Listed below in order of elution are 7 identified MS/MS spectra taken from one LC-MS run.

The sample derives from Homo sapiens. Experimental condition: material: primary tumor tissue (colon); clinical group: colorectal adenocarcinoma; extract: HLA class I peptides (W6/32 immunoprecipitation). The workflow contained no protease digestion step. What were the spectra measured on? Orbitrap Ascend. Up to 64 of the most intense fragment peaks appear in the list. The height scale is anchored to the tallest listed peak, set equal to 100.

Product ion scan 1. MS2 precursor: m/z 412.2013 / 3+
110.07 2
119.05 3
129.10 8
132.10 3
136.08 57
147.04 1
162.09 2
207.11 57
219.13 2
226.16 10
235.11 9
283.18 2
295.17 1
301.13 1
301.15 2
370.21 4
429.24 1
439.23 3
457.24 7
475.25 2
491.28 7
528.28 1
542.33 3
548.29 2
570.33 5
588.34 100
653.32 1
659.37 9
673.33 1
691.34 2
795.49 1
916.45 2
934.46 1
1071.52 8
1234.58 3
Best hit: YHEEKERLM - 0.90
Fragment assignments:
548.29,y4
934.46,y7
1071.52,y8
301.13,b2
916.45,y7-H2O
1234.58,parent
110.07,imm(H)
136.08,imm(Y)

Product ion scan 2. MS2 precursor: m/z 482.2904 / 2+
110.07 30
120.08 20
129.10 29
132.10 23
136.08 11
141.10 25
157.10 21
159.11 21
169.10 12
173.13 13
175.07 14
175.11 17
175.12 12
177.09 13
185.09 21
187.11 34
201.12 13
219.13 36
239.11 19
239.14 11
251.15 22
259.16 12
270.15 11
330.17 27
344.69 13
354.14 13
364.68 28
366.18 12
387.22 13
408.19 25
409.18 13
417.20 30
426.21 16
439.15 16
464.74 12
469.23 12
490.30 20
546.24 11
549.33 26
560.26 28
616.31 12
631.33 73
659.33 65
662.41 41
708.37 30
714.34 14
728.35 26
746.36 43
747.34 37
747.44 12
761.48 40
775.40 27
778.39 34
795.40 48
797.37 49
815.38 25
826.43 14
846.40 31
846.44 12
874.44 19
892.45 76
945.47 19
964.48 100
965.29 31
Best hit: TTVIVTTTK - 0.90
Fragment assignments:
549.33,y5
662.41,y6
761.48,y7
129.10,y1-H2O
185.09,b2-H2O
175.11,a2
Probable co-eluting peptide: LHDHGVSSL (2+, m/z 482.75): y1 132.10, y2 219.13, b2 251.15, b3 366.18, b5 560.26, b6 659.33, y7 714.34, b7 746.36

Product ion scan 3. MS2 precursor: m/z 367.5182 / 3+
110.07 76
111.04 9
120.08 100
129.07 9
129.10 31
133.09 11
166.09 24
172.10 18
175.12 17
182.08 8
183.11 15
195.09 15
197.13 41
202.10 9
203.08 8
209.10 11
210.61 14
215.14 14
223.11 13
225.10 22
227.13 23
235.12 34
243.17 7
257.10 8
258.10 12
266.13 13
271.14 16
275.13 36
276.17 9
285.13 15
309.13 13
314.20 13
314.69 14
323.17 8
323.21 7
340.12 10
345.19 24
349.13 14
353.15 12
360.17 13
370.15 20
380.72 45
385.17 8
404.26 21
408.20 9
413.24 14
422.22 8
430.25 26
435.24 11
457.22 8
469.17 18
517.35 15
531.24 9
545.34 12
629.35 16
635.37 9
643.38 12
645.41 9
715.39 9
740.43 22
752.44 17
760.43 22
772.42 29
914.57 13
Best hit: HHQQLPHGF - 0.99
Fragment assignments:
166.09,y1
223.11,y2
360.17,y3
457.22,y4
275.13,b2
202.10,b3++
531.24,b4
266.13,b4++
385.17,b3-H2O
110.07,imm(H)
120.08,imm(F)
Probable co-eluting peptide: EIVDQIKTR (3+, m/z 367.88): y1 175.12, y2 276.17, y3 404.26, y4 517.35, y5 645.41, y6 760.43

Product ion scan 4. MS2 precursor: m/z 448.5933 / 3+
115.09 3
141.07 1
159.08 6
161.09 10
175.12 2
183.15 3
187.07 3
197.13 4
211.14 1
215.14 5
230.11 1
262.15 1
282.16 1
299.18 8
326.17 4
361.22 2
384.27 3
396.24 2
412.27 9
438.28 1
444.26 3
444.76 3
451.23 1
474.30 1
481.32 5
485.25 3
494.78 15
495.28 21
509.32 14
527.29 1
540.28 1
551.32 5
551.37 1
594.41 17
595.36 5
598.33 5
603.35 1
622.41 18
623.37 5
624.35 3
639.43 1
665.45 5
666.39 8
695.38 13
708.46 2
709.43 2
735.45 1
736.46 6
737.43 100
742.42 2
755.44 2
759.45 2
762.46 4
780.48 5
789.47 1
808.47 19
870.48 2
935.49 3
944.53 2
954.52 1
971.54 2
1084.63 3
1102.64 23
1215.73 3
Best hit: ELITQRELVSR - 0.90
Fragment assignments:
175.12,y1
262.15,y2
361.22,y3
474.30,y4
603.35,y5
759.45,y6
444.26,y7++
494.78,y8++
551.32,y9++
742.42,y6-NH3
215.14,a2
Probable co-eluting peptide: AARLPLDAA (2+, m/z 449.26): y2 161.09, b3 299.18, b4 412.27, b5 509.32, b6 622.41, b7 737.43, y7 755.44, b8 808.47

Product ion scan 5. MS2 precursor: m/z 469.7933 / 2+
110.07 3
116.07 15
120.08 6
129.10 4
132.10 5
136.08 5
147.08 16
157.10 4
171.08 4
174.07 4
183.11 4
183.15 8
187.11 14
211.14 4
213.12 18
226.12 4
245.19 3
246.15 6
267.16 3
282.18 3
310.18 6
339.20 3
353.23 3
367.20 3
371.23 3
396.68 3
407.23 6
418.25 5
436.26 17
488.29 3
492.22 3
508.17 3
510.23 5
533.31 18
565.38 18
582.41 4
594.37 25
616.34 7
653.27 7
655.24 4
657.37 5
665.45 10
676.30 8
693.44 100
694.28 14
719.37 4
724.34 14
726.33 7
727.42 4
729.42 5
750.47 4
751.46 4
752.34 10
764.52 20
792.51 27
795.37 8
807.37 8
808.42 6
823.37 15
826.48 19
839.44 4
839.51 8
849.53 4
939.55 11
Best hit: VPRVIQVGA - 0.99
Fragment assignments:
147.08,y2
246.15,y3
839.51,y8
353.23,b3
565.38,b5
693.44,b6
792.51,b7
849.53,b8
665.45,a6
764.52,a7
594.37,PRVIQ internal

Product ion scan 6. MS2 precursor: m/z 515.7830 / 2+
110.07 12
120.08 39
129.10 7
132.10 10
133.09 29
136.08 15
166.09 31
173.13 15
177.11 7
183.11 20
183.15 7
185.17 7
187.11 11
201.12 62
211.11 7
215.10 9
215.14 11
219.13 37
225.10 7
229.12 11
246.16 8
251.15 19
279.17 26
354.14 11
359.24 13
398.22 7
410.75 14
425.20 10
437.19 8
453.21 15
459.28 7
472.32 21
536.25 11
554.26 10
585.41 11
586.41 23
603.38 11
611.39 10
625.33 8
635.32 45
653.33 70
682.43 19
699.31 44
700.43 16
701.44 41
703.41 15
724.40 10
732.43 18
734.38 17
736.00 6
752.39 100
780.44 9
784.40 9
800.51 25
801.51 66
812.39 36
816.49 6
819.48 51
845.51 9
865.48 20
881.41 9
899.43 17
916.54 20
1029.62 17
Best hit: SHEVTVVLF - 0.99
Fragment assignments:
166.09,y1
279.17,y2
225.10,b2
354.14,b3
453.21,b4
554.26,b5
653.33,b6
752.39,b7
865.48,b8
536.25,b5-H2O
635.32,b6-H2O
734.38,b7-H2O
625.33,a6
724.40,a7
110.07,imm(H)
120.08,imm(F)
Probable co-eluting peptide: EVVDLLLAR (2+, m/z 514.31): b2 229.12, y2 246.16, y3 359.24, y4 472.32, y5 585.41, y6 700.43

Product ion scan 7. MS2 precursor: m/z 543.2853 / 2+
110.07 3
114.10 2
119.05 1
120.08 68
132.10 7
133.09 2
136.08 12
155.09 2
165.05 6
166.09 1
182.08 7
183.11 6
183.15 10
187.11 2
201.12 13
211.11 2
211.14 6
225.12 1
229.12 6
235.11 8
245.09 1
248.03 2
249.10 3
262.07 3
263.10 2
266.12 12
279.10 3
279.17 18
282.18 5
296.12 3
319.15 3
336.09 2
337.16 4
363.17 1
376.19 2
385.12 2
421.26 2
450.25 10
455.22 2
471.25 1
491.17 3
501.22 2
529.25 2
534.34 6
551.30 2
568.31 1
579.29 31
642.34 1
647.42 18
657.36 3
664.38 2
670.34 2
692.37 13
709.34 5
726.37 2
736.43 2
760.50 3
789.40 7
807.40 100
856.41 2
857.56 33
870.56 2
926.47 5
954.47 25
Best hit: HQALELDFL - 0.99
Fragment assignments:
132.10,y1
279.17,y2
266.12,b2
337.16,b3
450.25,b4
579.29,b5
692.37,b6
807.40,b7
954.47,b8
376.19,y3-H2O
249.10,b2-NH3
319.15,b3-H2O
789.40,b7-H2O
551.30,a5
664.38,a6
926.47,a8
235.11,DF-CO internal
263.10,DF internal
471.25,LELD internal
110.07,imm(H)
120.08,imm(F)
Probable co-eluting peptide: EVPIIIVFR (2+, m/z 543.34): b2 229.12, y3 421.26, y4 534.34, y5 647.42, y6 760.50, y7 857.56